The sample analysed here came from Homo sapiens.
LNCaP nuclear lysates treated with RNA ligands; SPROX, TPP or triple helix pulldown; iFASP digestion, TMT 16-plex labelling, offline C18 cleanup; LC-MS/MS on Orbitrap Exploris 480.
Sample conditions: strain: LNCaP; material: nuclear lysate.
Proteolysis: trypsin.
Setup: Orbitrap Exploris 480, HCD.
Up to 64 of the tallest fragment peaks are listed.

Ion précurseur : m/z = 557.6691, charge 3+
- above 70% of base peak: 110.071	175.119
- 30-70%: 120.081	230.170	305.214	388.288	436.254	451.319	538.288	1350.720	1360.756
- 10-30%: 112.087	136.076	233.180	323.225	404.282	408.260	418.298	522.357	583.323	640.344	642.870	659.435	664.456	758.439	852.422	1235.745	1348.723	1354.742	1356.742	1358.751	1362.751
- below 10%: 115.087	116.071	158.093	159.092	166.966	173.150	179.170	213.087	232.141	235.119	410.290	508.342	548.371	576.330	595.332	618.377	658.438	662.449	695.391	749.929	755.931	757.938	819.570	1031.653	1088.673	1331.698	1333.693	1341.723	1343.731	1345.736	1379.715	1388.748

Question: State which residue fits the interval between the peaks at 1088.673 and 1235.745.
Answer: Spacing 147.072 -> phenylalanine (F), residue mass 147.068.

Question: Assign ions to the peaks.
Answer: 175.119 -> y1; 819.570 -> y4; 410.290 -> y4++; 1031.653 -> y6; 1088.673 -> y7; 1235.745 -> y8; 618.377 -> y8++; 436.254 -> b1; 583.323 -> b2; 640.344 -> b3; 852.422 -> b5; 642.870 -> b6++; 158.093 -> y1-NH3; 408.260 -> a1; 112.087 -> imm R-NH3; 120.081 -> imm F; 305.214 -> whole tag

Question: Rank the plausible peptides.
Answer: (+304.21)-MFGPDK(+304.21)LVR
Posterior probability: 0.99

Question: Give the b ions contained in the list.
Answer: b1, b2, b3, b5 and b6.

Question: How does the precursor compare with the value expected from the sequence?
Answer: The error is +1.2 ppm, given a calculated m/z of 557.6684.

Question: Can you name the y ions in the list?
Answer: y1, y4, y6, y7 and y8.